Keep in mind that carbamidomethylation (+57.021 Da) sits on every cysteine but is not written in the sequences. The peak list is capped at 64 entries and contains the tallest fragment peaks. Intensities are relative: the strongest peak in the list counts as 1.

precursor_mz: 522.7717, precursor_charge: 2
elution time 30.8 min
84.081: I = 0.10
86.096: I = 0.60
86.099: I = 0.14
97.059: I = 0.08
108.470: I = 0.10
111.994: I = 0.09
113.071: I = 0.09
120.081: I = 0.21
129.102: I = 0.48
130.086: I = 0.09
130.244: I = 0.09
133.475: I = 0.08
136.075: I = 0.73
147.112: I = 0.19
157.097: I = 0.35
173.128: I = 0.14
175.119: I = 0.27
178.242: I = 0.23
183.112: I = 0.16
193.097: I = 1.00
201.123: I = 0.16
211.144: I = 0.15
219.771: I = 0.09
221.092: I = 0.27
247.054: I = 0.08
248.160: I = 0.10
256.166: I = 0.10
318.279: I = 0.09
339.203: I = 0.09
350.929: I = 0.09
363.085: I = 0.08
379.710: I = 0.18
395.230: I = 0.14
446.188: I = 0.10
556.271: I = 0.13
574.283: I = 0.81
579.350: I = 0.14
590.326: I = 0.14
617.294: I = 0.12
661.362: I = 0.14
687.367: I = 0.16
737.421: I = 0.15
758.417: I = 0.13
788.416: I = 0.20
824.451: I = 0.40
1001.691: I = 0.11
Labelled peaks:
- y1, 147.112
- y2, 248.160
- y3, 395.230
- y5, 579.350
- y7, 737.421
- y8, 824.451
- b2, 221.092
- y1-H2O, 129.102
- y1-NH3, 130.086
- a2, 193.097
- immonium K-NH3, 84.081
- immonium L/I, 86.096
- immonium F, 120.081
- immonium Y, 136.075
Rank 1: GYSGTAIFTK (prob. 99%)
PTMs: none
Elemental formula: C48H73N11O15
Calculated monoisotopic mass: 1043.5288 Da
Mass error: +0.1 ppm
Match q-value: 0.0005
Organism: Prevotella intermedia
Measured neutral mass: 1043.529 Da

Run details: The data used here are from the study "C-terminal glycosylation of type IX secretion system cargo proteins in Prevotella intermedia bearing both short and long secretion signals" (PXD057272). In terms of species, the sample is from Prevotella intermedia ATCC 25611 = DSM 20706. Sample details: strain: ATCC 25611; medium: brain-heart infusion and tryptic soy broth with hemin, vitamin K and cysteine; time: 24 h growth. The proteins underwent trypsin digestion. For these measurements the instrument was Orbitrap Fusion Lumos.